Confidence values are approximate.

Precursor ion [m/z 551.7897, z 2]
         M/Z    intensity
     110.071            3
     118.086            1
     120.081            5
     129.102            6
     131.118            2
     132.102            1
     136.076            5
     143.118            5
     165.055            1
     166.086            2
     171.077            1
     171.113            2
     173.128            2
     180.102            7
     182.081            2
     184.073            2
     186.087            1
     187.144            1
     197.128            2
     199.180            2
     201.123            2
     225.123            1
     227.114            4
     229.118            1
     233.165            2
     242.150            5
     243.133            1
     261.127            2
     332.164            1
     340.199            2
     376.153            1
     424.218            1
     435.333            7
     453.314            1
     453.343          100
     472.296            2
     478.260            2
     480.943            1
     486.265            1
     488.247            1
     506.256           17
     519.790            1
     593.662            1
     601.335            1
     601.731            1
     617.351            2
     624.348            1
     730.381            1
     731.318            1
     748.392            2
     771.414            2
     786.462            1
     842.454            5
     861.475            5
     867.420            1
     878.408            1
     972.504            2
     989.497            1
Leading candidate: IM[Oxidation]AFNGIIHA
Posterior probability: 90%
Could also be: nothing close
Modifications: oxidation on M2
Formula: C50H79N13O13S
Share of listed intensity explained: 13%
Backbone bonds with an ion: 6 of 9
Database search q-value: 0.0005
Source protein: Stabilin-1 (STAB1, Q9NY15)
Protein's organism: Homo sapiens
Precursor neutral mass: 1101.565 Da
Fragment ions: 110.07 [imm H], 120.08 [imm F], 197.13 [b2-64], 227.11 [y2], 261.13 [b2], 332.16 [b3], 340.20 [y3], 519.79 [parent-64^2], 624.35 [y6], 771.41 [y7], 842.45 [y8], 989.50 [y9]

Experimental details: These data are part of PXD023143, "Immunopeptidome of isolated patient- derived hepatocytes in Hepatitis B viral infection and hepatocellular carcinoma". Organism of origin: Homo sapiens. Conditions of this sample: extract: HLA-I bound peptides (immunoprecipitation). The experiment did not involve protease digestion of the sample. Fragmentation by HCD; spectra measured on Orbitrap Fusion Lumos.